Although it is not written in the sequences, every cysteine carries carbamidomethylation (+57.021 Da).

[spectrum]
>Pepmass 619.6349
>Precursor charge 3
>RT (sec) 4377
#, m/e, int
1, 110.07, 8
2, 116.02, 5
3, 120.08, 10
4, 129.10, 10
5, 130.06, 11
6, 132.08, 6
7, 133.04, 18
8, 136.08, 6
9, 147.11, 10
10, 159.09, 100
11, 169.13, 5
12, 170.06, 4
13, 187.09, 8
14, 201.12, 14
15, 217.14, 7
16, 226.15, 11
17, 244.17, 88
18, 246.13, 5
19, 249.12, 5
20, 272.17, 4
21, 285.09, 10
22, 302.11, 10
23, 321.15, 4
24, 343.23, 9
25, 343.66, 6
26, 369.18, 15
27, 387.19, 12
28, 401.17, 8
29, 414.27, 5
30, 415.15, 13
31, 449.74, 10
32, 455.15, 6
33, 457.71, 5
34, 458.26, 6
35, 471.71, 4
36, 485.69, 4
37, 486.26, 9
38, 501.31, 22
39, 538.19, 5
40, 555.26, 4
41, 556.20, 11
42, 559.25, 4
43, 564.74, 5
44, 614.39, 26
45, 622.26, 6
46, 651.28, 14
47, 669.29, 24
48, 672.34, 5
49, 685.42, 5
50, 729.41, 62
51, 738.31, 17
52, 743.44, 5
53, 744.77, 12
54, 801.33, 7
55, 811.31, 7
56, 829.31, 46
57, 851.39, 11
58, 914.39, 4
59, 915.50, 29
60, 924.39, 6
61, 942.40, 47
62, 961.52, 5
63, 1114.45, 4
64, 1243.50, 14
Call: SDDHTICLWDISAVPK (prob. 99%)
PTMs: only the fixed ones; Chemical formula: C81H125N21O27S; Theoretical neutral mass: 1855.8774 Da; Intensity explained: 74%; Bond coverage: 12 of 15; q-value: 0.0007; Organism: Mus musculus; Measured neutral mass: 1855.883 Da; Peptide ends: one end was not made by the enzyme
Peak identities: 159.09 (imm. W), 244.17 (y2), 729.41 (y7), 942.40 (b8), 829.31 (b7), 915.50 (y8), 614.39 (y6), 669.29 (b6), 501.31 (y5), 133.04 (imm. C(cam)), 651.28 (b6-H2O), 201.12 (IS internal), 1243.50 (b10), 387.19 (DISA internal), 226.15 (y2-H2O), 556.20 (b5), 449.74 (y8-NH3²⁺), 302.11 (WD internal), 147.11 (y1), 129.10 (y1-H2O), 343.23 (y3), 110.07 (imm. H), 811.31 (b7-H2O), 801.33 (a7), 458.26 (y8²⁺), 622.26 (b10²⁺), 924.39 (b8-H2O), 455.15 (b4), 414.27 (y4), 564.74 (b9²⁺), 538.19 (b5-H2O), 471.71 (b8²⁺)

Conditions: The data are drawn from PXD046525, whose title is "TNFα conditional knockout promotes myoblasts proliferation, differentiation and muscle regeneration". The sample derives from Mus musculus. The peptides result from digestion with trypsin. Measured on Orbitrap Exploris 480 (HCD).